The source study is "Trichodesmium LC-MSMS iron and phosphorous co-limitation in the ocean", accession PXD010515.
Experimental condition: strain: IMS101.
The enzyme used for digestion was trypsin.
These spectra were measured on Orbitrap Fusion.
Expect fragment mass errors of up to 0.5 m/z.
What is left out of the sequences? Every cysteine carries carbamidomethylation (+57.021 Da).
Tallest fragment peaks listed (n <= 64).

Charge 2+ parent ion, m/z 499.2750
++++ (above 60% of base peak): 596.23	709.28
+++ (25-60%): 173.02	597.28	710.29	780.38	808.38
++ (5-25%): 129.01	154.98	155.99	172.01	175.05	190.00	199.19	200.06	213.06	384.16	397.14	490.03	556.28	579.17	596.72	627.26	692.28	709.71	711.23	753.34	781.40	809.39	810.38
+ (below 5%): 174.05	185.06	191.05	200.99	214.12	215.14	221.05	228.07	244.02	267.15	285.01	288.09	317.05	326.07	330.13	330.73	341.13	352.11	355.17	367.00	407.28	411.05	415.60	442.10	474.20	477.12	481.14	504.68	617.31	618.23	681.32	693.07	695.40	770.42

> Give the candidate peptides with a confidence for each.
NLRPDLVNG - 99%

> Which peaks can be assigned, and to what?
190.00 y2, 770.42 y7, 228.07 b2, 384.16 b3, 481.14 b4, 596.23 b5, 709.28 b6, 808.38 b7, 172.01 y2-H2O, 173.02 y2-NH3, 753.34 y7-NH3, 579.17 b5-NH3, 692.28 b6-NH3, 200.06 a2, 681.32 a6, 490.03 parent-H2O²⁺, 809.39 b7 isotope

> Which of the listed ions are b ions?
b2, b3, b4, b5, b6 and b7.

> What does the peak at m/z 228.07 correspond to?
m/z: 228.07 | Ion: b2 | Description: the first 2 residues (NL), charge 1+